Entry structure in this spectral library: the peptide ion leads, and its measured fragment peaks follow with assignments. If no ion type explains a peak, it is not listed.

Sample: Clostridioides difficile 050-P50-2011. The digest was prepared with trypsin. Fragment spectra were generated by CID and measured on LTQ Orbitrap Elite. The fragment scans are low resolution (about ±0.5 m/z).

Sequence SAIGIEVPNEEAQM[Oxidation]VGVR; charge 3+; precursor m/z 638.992
331.17 | 8 (y3)
442.27 | 10 (b5)
577.12 | 8 (y5)
606.08 | 6 (b12++)
623.51 | 100 (y11++)
652.37 | 7 (b7-H2O)
670.36 | 31 (b7)
671.45 | 9 (b7 M+1)
672.81 | 12 (y12++)
705.48 | 8 (y6)
737.56 | 23 (y13++)
743.62 | 10 (b14++)
776.47 | 11 (y7)
792.95 | 9 (b15++)
822.60 | 16 (y15++)
871.32 | 9 (b17++)
878.94 | 6 (y16++)
ID confidence: 0.99

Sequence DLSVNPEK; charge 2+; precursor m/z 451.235
201.10 | 34 (a2)
229.09 | 24 (b2)
298.20 | 2 (b3-H2O)
316.19 | 7 (b3)
373.28 | 5 (y3)
397.21 | 6 (b4-H2O)
415.33 | 2 (b4)
442.42 | 75 (prec-H2O++)
487.30 | 12 (y4)
488.43 | 3 (y4 M+1)
511.29 | 2 (b5-H2O)
529.30 | 2 (b5)
586.34 | 14 (y5)
587.40 | 4 (y5 M+1)
673.40 | 100 (y6)
674.37 | 26 (y6 M+1)
755.48 | 2 (b7)
ID confidence: 0.99